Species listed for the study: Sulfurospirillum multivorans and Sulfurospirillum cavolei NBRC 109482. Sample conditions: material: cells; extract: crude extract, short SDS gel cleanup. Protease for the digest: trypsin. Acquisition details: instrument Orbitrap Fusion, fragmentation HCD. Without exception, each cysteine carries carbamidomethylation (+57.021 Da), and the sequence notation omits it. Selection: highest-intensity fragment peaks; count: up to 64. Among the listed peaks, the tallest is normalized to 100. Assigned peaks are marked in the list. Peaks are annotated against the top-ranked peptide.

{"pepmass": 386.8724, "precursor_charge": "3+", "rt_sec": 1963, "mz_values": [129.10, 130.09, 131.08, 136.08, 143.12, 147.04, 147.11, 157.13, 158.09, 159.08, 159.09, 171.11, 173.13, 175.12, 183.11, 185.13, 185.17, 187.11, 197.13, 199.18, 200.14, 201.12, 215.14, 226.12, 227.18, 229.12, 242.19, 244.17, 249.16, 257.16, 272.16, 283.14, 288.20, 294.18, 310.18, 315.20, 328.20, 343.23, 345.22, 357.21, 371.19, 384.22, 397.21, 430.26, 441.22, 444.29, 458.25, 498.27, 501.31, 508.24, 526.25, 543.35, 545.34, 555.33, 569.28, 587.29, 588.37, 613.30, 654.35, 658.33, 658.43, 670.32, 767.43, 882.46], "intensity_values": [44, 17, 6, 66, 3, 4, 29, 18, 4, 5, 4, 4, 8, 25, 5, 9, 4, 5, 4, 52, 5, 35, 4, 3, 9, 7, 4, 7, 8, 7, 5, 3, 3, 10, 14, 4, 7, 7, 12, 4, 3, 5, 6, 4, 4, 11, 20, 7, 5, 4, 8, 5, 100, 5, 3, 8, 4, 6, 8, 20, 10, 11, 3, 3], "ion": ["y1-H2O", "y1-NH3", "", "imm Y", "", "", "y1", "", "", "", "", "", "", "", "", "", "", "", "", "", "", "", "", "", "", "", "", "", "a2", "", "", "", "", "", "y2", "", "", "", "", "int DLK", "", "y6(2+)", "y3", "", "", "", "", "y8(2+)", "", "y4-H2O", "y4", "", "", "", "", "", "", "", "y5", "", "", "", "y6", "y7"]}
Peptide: YLDLKESYK
Posterior probability: 99%
Modifications: none
Elemental formula: C54H83N11O17
Theoretical neutral mass: 1157.5968 Da
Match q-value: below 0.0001
Protein: CTP synthase (pyrG, A0AA86E141)
Residues: 301-309